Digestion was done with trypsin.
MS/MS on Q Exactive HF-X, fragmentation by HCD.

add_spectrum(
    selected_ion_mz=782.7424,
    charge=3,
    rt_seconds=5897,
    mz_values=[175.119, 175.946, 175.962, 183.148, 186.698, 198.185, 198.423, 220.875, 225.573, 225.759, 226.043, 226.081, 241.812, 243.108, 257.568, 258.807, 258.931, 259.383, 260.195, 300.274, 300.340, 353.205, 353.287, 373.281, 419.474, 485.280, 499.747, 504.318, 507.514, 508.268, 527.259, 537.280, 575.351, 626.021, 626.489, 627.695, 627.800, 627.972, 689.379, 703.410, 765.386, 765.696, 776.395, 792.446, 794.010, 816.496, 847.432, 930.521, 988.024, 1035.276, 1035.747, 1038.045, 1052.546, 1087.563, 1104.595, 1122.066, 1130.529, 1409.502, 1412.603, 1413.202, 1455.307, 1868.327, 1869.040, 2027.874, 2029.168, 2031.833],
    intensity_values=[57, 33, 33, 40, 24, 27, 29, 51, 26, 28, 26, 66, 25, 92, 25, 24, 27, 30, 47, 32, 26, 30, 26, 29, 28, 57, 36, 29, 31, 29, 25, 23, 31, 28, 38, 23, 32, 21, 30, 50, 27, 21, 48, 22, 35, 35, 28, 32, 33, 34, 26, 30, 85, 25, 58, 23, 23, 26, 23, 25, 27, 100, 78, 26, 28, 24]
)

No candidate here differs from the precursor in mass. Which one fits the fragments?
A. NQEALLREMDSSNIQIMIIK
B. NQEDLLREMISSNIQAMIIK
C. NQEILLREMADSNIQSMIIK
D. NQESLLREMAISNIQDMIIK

Final answer: B, NQEDLLREMISSNIQAMIIK.

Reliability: 99%
Interpreted peaks:
y2: 260.195
y3: 373.281
y4: 504.318
y5: 575.351
y6: 703.410
y7: 816.496
y10: 1104.595
y16^2: 930.521
y17^2: 988.024
y18^2: 1052.546
b2: 243.108
b8^2: 499.747
y10-NH3: 1087.563
b2-NH3: 226.081